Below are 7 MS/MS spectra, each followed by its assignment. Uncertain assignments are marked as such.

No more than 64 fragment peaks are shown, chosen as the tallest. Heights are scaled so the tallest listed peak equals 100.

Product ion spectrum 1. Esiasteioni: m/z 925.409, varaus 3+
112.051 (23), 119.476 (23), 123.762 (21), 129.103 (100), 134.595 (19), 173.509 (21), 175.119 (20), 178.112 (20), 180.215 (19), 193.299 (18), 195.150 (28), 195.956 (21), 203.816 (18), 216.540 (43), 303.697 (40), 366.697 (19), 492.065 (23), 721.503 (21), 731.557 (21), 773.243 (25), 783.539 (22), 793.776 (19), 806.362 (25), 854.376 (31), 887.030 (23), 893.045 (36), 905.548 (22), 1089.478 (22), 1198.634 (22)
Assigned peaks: none made
Candidates, best first: none found
Precursor neutral mass: 2773.205 Da

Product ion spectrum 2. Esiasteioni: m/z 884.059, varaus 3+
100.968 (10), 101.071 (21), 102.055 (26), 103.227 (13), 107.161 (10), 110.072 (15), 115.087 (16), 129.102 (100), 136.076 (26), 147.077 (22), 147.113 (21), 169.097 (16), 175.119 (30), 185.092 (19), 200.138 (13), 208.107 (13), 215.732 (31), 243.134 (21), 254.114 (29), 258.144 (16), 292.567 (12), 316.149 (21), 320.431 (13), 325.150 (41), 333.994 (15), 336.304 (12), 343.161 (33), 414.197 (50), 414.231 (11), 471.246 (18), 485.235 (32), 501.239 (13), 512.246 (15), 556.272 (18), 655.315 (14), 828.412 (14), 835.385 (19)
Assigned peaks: none made
Candidates, best first: not identified
Precursor neutral mass: 2649.155 Da

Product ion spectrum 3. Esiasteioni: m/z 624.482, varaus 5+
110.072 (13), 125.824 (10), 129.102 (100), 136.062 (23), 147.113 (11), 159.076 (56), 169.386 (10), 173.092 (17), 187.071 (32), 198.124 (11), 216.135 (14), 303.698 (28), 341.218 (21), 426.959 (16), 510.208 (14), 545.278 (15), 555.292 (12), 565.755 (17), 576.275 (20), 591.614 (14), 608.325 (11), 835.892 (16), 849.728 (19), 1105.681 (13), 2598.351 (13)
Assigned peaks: none made
Candidates, best first: no reliable match
Precursor neutral mass: 3117.374 Da

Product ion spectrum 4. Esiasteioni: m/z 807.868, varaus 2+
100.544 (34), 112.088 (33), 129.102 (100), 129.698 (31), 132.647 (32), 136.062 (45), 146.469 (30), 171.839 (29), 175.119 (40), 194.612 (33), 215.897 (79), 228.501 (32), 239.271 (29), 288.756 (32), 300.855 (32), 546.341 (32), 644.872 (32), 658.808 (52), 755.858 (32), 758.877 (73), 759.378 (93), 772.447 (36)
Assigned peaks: none made
Candidates, best first: no confident match
Precursor neutral mass: 1613.721 Da

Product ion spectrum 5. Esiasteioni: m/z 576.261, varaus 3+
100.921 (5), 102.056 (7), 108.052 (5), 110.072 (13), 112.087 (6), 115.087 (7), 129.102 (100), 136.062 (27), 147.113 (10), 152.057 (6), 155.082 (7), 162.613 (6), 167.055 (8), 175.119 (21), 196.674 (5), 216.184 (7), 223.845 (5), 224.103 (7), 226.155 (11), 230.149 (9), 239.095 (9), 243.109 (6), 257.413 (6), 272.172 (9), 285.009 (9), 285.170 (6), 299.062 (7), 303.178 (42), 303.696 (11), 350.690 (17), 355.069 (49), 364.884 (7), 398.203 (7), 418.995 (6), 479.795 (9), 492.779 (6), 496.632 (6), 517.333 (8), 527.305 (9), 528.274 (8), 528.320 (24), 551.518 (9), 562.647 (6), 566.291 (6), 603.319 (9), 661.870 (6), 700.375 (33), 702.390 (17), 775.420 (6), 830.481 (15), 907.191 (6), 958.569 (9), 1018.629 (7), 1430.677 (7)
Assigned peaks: none made
Candidates, best first: unidentified
Precursor neutral mass: 1725.761 Da

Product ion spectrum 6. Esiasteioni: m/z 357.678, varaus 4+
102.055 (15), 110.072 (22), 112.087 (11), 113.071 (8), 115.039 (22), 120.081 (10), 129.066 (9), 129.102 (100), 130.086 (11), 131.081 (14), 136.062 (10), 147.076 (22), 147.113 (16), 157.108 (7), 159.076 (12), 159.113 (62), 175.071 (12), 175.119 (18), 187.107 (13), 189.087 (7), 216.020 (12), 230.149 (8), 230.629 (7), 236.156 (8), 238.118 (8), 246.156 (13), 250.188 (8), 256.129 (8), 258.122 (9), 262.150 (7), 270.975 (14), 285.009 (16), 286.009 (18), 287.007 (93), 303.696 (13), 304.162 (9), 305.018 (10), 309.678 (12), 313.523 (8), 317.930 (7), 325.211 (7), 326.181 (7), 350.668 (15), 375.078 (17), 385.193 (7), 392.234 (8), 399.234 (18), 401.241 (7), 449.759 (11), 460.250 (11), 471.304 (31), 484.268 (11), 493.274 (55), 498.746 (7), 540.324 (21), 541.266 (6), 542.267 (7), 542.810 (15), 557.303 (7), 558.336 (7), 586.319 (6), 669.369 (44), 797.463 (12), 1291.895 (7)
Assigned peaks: y1 +K at 147.113, y4 +PAR at 471.304, y4²⁺ at 236.156, y8²⁺ at 498.746, y9²⁺ +S at 542.267, b2 +AS at 159.076, y1-H2O at 129.102, y1-NH3 at 130.086, y5-H3PO4 at 540.324, y6-H3PO4 at 669.369, y7-H3PO4 at 797.463, y7-H3PO4²⁺ at 399.234, y8-H3PO4²⁺ at 449.759, y9-H3PO4²⁺ at 493.274, y10-H3PO4²⁺ at 542.810, y11-H3PO4²⁺ at 586.319, a2 at 131.081, E immonium at 102.055, R-NH3 immonium at 112.087
Candidates, best first:
* ASSVSTKES(+79.97)PARK	98%
Formula: C55H99N18O24P
Bond coverage: 5 of 12
Taxon: Homo sapiens
Precursor neutral mass: 1426.683 Da

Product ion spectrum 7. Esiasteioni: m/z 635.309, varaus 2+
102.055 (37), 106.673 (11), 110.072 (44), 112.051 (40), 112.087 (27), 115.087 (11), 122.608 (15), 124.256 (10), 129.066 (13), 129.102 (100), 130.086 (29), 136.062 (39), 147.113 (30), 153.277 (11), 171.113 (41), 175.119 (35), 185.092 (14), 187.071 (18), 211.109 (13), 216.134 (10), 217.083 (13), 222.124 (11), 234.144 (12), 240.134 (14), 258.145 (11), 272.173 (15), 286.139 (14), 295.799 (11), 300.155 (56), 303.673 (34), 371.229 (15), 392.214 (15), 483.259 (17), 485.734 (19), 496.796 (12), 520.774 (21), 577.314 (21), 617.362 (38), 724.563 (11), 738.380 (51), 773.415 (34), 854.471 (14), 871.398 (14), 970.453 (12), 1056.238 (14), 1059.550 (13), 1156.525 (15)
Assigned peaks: y1 +K at 147.113, y2 +S at 234.144, y4 +AS at 392.214, y6 +PK at 617.362, y8 +SS(+79.97) at 871.398, y9 +V at 970.453, y9²⁺ at 485.734, y11 +GE at 1156.525, b2 +IG at 171.113, b3 +E at 300.155, y1-H2O at 129.102, y1-NH3 at 130.086, y2-H2O at 216.134, y8-H3PO4 at 773.415, GEV internal at 286.139, E immonium at 102.055
Candidates, best first:
* IGEVSS(+79.97)PKASSK	80%
* IGEVS(+79.97)SPKASSK	20%
Same sequence; the site is what is uncertain.
Taxon: Homo sapiens
Precursor neutral mass: 1268.603 Da

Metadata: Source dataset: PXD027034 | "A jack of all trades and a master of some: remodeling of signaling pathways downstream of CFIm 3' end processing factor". This one is from Homo sapiens. Tandem mass spectra were obtained on Q Exactive HF.